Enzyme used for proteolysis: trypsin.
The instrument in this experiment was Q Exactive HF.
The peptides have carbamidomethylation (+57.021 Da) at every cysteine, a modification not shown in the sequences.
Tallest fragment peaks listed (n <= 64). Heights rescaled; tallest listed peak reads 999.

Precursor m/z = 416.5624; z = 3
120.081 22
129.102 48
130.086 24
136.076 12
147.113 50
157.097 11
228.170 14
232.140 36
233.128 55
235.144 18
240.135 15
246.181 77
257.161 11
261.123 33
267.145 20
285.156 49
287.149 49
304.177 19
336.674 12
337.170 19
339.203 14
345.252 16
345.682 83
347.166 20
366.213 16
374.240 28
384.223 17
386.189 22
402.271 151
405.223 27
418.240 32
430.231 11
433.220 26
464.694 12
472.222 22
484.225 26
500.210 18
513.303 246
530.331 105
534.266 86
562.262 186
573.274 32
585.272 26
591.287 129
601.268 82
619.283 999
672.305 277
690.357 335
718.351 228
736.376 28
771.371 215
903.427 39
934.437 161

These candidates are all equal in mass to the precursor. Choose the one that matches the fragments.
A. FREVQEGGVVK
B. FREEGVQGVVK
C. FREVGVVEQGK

Candidate B. Matching the b and y ions to the spectrum gives 7 for A, 11 for B and 3 for C.

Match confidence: 0.99
Explained peaks:
mz,ion
120.081,Imm-F
129.102,y1-H2O
130.086,y1-NH3
147.113,y1
157.097,int. GV
228.170,y2-H2O
246.181,y2
285.156,int. GVQ
287.149,b2-NH3
304.177,b2
345.252,y3
384.223,int. VQGV
402.271,y4
405.223,a3
433.220,b3
513.303,y5-NH3
530.331,y5
534.266,a4
562.262,b4
591.287,a5
601.268,b5-H2O
619.283,b5
690.357,a6
718.351,b6
903.427,b8